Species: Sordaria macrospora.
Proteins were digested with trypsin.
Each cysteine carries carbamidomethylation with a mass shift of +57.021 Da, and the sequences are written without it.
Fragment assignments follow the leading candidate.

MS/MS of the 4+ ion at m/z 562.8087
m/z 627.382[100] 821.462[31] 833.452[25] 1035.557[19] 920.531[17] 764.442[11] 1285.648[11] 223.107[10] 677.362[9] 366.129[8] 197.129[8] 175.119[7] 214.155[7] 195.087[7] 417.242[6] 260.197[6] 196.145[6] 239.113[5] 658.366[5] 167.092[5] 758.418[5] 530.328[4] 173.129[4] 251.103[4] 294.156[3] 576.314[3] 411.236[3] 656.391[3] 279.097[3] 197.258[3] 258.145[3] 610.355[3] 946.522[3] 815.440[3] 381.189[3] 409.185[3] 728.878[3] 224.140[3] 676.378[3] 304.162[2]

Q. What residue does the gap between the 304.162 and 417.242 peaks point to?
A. A difference of 113.080 is observed; it matches leucine or isoleucine (L/I), residue mass 113.084.

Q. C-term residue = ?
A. Arginine, R.

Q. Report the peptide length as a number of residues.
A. The peptide has 20 residues.

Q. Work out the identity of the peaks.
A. 175.119 y1, 304.162 y2, 417.242 y3, 530.328 y4, 627.382 y5, 764.442 y6, 821.462 y7, 411.236 y7^2, 920.531 y8, 1035.557 y9, 1285.648 y11, 610.355 y5-NH3, 224.140 b2-H2O, 576.314 b5-NH3, 676.378 b6-H2O, 677.362 b6-NH3, 833.452 b8-NH3, 214.155 a2, 167.092 internal GH-CO, 195.087 internal GH, 223.107 internal SY-CO, 239.113 internal TH, 251.103 internal SY, 258.145 internal TVG, 279.097 internal YD, 294.156 internal VGH, 366.129 internal SYD, 409.185 internal DVGH

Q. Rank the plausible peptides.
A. QLLTHTVGLSYDVGHPLLER [99%]

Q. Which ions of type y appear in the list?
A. y1, y2, y3, y4, y5, y6, y7, y8, y9 and y11.

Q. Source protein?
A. Beta-lactamase-related domain-containing protein (SMACR_05655, A0A8S8ZLG5), residues 138 to 157.

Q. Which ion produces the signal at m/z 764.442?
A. The signal at m/z 764.442 corresponds to y6, namely the last 6 residues (HPLLER), charge 1+.

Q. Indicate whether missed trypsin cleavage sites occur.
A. It has none.